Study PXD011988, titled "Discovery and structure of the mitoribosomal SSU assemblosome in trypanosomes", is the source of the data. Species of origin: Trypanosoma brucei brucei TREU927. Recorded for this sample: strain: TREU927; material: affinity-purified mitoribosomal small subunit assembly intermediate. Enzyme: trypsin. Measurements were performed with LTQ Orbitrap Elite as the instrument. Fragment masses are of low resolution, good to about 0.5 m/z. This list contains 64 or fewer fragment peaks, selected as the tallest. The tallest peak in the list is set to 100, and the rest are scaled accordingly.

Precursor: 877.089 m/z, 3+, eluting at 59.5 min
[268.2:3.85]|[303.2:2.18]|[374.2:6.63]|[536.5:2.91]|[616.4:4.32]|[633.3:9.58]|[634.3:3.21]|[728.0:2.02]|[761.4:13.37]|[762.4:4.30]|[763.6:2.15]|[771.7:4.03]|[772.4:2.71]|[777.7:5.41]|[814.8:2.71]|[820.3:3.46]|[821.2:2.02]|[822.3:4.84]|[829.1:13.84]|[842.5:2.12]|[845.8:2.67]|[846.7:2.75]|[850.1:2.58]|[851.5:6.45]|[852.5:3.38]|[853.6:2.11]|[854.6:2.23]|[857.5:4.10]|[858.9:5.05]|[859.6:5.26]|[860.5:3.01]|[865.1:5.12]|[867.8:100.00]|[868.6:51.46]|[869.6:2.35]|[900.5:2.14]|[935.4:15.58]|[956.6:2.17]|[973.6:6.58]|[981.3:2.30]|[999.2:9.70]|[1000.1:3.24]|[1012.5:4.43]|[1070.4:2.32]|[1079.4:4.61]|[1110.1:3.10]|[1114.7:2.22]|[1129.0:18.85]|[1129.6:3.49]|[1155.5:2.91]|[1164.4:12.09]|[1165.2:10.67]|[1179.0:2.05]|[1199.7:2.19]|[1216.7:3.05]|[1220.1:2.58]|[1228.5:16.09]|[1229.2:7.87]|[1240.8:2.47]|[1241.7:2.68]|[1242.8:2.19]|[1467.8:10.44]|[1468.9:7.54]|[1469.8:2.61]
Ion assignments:
ion	m/z
y2	303.2
y3	374.2
y5-NH3	616.4
y5	633.3
y5 isotope	634.3
y6	761.4
y6 isotope	762.4
b13++	772.4
b14++	829.1
b16++	935.4
y8-NH3	956.6
y8	973.6
b17++	999.2
b19++	1129.0
b20++	1164.4
b21++	1228.5
Plausible peptides:
1. DLPHTTFSEEEQELVLQC[Carbamidomethyl]VAQR | 90%
Mods: carbamidomethylation on C18; Chemical formula: C112H177N31O40S; Theoretical neutral mass: 2628.2490 Da; Share of listed intensity explained: 31%; Bond coverage: 7 of 21; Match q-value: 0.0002; Source protein: Uncharacterized protein (Tb06.3D8.320, Q583U2); Species: Trypanosoma brucei